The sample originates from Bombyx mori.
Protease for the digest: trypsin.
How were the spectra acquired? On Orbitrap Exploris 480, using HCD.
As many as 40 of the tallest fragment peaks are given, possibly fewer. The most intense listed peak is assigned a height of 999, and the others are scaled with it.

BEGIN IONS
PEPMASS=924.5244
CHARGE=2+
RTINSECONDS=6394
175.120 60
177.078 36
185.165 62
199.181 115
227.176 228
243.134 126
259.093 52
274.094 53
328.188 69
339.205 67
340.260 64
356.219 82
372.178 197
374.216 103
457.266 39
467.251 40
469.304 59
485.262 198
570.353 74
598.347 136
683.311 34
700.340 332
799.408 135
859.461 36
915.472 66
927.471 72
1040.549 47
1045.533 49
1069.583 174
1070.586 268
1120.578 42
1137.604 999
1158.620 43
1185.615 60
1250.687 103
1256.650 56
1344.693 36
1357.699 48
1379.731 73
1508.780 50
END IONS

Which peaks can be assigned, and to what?
175.120 y(1), 374.216 y(3), 700.340 y(6), 799.408 y(7), 927.471 y(8), 1040.549 y(9), 1137.604 y(10), 1250.687 y(11), 1379.731 y(12), 1508.780 y(13), 227.176 b(2), 340.260 b(3), 469.304 b(4), 598.347 b(5), 683.311 y(6)-NH3, 1120.578 y(10)-NH3, 859.461 y(15)-NH3++, 199.181 a(2), 570.353 a(5), 243.134 internal-LE, 259.093 internal-EE, 339.205 internal-PLQ, 356.219 internal-LLE, 372.178 internal-LEE, 485.262 internal-LLEE

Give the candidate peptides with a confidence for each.
* ILLEELPLQVPNDQAR (high)

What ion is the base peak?
m/z 1137.604 corresponds to y(10), i.e. the last 10 residues (PLQVPNDQAR), charge 1+.